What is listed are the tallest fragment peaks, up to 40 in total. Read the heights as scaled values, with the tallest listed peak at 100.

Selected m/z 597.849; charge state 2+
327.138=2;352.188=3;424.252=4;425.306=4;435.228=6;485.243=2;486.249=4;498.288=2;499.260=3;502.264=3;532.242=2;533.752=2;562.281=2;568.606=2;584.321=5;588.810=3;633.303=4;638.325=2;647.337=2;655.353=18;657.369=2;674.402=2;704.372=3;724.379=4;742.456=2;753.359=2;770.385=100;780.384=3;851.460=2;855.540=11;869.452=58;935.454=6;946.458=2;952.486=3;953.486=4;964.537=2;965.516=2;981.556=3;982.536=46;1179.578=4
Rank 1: LVLVN[Deamidated]AVYFR
Est. probability: 99%
Other contenders: none
Modifications: deamidation on N5 | Monoisotopic mass: 1193.6808 Da | Intensity explained: 73% | Backbone bonds with an ion: 6 of 9 | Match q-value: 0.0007 | Source protein: Serpin B6 (SERPINB6, P35237) | Position in protein: 161-170 | Protein's organism: Homo sapiens | Neutral mass: 1193.683 Da | Order taken from the database: L1-V2, Y8-R10
Ion assignments: 425.306 (b4); 435.228 (y7++); 485.243 (y3); 584.321 (y4); 638.325 (y5-NH3); 655.353 (y5); 753.359 (y6-NH3); 770.385 (y6); 869.452 (y7); 965.516 (y8-NH3); 982.536 (y8)

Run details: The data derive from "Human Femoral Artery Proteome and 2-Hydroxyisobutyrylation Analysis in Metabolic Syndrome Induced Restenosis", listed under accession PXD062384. Material from Homo sapiens was analysed. The peptides result from digestion with trypsin. The experiment used timsTOF Pro as its mass spectrometer. Charge deconvolution was applied to those fragments whose charge was readable.